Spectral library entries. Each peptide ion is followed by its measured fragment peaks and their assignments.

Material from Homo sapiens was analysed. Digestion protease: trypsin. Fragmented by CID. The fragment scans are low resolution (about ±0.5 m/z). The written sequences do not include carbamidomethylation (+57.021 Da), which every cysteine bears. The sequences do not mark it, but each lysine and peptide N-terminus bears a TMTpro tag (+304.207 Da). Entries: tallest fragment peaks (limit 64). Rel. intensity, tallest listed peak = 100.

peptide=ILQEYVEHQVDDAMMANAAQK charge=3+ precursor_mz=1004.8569
451.4 [23] y1
562.4 [10] y2-NH3
579.4 [22] y2
650.5 [39] y3
659.2 [24] b8²⁺
667.8 [14]
721.5 [19] y4
723.1 [54] b9²⁺
724.1 [11]
772.8 [41] b10²⁺
788.7 [10] b4
818.5 [8] y5-NH3
830.2 [44] b11²⁺
835.6 [34] y5
836.6 [11] y5 M+1
887.5 [39] b12²⁺
888.2 [69]
906.6 [34] y6
907.6 [10] y6 M+1
908.9 [10]
917.8 [14] y14²⁺
923.3 [100] b13²⁺
924.2 [10]
951.6 [10] b5
988.9 [43] b14²⁺
989.5 [8]
1037.7 [23] y7
1038.7 [13] y7 M+1
1045.7 [7]
1050.6 [11] b6
1054.3 [63] b15²⁺
1055.2 [12]
1089.9 [65] b16²⁺
1090.7 [17]
1113.4 [8] y17²⁺
1132.9 [9]
1138.5 [10]
1147.0 [46] b17²⁺
1147.7 [18]
1168.7 [19] y8
1169.7 [10] y8 M+1
1173.4 [8] b18-H2O²⁺
1179.8 [20] b7
1180.8 [11] b7 M+1
1182.4 [82] b18²⁺
1183.3 [33]
1209.8 [8]
1218.0 [57] b19²⁺
1218.7 [18]
1239.8 [18] y9
1240.8 [13] y9 M+1
1273.8 [7]
1282.1 [41] b20²⁺
1282.9 [23]
1298.5 [8] y20²⁺
1316.9 [10] b8
1354.8 [14] y10
1427.1 [11]
1428.0 [7]
1429.3 [16]
1430.1 [26]
1469.9 [9] y11
1470.9 [8] y11 M+1
1570.0 [7]
How sure: high